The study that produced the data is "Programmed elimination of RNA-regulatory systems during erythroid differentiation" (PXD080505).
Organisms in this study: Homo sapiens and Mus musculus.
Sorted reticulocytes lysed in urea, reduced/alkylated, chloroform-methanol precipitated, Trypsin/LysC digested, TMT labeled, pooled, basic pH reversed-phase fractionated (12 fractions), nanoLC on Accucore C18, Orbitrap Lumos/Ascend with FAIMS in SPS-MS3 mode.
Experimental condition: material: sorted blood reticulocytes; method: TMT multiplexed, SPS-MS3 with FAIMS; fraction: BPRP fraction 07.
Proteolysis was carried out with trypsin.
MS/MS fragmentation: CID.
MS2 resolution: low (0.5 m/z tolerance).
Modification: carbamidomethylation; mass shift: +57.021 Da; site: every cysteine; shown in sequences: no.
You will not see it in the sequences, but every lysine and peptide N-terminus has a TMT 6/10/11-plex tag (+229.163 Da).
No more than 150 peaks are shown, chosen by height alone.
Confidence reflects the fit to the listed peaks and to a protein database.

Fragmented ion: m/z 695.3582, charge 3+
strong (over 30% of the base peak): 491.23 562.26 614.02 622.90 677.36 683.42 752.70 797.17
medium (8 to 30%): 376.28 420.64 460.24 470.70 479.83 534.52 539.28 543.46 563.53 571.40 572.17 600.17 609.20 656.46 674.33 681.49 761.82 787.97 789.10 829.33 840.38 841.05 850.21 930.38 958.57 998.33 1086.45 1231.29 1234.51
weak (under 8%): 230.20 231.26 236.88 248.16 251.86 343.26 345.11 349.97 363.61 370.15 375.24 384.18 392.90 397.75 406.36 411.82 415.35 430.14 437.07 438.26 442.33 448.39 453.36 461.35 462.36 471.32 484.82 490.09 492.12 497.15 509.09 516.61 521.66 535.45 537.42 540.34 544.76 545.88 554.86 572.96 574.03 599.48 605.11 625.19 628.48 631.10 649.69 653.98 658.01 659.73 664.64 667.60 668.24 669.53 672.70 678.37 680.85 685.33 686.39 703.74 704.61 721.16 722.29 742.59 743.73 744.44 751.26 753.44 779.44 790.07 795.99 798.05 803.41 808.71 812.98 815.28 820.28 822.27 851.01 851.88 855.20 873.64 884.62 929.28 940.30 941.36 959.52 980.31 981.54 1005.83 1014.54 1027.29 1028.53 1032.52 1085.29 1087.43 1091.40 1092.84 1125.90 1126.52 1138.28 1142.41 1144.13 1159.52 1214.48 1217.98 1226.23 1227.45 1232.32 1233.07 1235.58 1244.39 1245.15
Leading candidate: IVENGSEQGTYDADK
Match probability: 0.99
Alternatives: none
Modifications: only the fixed ones; Elemental formula: C83[13C]8H144N20[15N]2O33; Theoretical neutral mass: 2083.0475 Da; Backbone bonds with an ion: 13 of 14; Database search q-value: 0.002; Order not fixed by the main ion series: G5-S6
Peak assignments: {"343.26": "b1", "376.28": "y1", "420.64": "y5^2", "442.33": "b2", "470.70": "b7-18^2", "479.83": "b7^2", "491.23": "y2", "492.12": "y2 13C", "562.26": "y3", "563.53": "y8^2 or b9-18^2", "571.40": "b3", "572.17": "b9^2", "614.02": "b10-18^2", "622.90": "b10^2", "677.36": "y4", "678.37": "y4 13C", "685.33": "b4", "752.70": "b12-18^2", "761.82": "b12^2", "797.17": "b13^2", "829.33": "b6", "840.38": "y5", "958.57": "b7", "959.52": "b7 13C", "998.33": "y7", "1086.45": "b8", "1087.43": "b8 13C"}